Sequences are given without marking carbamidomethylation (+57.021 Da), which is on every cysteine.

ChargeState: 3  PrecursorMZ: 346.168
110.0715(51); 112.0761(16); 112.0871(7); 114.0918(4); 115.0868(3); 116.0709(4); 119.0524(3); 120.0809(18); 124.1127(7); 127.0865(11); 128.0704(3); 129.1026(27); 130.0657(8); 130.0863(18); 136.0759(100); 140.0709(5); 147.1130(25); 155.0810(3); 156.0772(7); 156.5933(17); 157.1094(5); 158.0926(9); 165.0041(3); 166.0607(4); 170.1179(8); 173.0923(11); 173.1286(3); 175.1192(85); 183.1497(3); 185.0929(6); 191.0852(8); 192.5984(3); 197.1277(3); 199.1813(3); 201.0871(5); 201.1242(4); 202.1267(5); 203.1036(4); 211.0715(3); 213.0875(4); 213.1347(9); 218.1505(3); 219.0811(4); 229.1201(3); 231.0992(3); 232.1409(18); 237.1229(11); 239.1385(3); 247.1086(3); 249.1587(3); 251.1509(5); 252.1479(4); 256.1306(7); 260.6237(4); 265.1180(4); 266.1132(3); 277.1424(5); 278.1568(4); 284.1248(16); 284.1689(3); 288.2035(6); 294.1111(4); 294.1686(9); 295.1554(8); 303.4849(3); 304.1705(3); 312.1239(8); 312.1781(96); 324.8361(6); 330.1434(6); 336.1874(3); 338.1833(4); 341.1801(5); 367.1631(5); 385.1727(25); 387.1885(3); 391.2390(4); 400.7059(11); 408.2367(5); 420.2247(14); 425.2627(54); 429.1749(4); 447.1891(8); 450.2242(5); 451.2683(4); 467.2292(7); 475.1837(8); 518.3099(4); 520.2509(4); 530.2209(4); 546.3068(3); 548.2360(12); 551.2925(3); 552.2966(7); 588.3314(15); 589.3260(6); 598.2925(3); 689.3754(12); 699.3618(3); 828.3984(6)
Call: M(+15.99)AETYLHR 0.99
Calculated monoisotopic mass: 1035.4808 Da; Intensity explained: 60%; Bond coverage: 6 of 7; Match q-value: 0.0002; Taxon: Bombyx mori
Ion assignments:
175.1192  y1
312.1781  y2
156.5933  y2^2
425.2627  y3
213.1347  y3^2
588.3314  y4
689.3754  y5
219.0811  b2
157.1094  y1-H2O
158.0926  y1-NH3
294.1686  y2-H2O
295.1554  y2-NH3
408.2367  y3-NH3
336.1874  y5-H2O^2
400.7059  y6-H2O^2
155.0810  b2-CH4SO
284.1248  b3-CH4SO
385.1727  b4-CH4SO
548.2360  b5-CH4SO
191.0852  a2
324.8361  precursor-CH4SO^3
173.0923  int(AE-CO)
201.0871  int(AE)
203.1036  int(ET-CO)
213.0875  int(ET-H2O)
231.0992  int(ET)
237.1229  int(TY-CO)
247.1086  int(TY-H2O)
251.1509  int(LH)
265.1180  int(TY)
110.0715  immonium H
112.0871  immonium R-NH3
136.0759  immonium Y

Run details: Sample from Bombyx mori. The sample: material: whole animal; time: egg, freshly laid (white); stage: egg. Proteolysis was carried out with trypsin. Fragmentation by HCD; spectra measured on Orbitrap Exploris 480.